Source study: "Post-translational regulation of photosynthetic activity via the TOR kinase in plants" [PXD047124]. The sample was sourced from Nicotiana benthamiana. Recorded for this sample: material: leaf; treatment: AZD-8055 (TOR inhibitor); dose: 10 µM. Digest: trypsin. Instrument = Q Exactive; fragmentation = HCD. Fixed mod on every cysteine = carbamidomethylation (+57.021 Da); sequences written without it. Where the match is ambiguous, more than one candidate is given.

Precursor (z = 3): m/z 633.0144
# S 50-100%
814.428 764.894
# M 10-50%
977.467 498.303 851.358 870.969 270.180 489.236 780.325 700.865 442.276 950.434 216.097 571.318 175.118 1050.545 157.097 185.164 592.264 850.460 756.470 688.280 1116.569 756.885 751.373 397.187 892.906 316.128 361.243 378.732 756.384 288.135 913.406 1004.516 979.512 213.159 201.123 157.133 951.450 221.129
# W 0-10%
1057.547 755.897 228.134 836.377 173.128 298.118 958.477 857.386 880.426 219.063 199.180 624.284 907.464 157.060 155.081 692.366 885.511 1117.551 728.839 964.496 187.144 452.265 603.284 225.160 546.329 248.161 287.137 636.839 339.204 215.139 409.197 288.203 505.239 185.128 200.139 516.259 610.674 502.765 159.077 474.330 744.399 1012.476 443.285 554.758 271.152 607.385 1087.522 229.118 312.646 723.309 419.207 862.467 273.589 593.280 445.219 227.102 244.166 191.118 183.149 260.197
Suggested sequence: GVIVQQRPGYLDEPGLR
Est. probability: 0.99
Modified residues: none
Formula: C84H137N25O25
Backbone bonds with an ion: 10 of 16
Observed mass: 1896.021 Da
Order taken from the database: G1-V2, P8-D12, P14-G15
Peak labels: 157.097 (b2), 175.118 (y1), 270.180 (b3), 288.203 (y2), 442.276 (y4), 571.318 (y5), 636.839 (y11^2), 700.865 (y12^2), 756.384 (y13-17^2), 756.885 (y13-17^2+i), 764.894 (y13^2), 814.428 (y14^2), 870.969 (y15^2), 1116.569 (y10)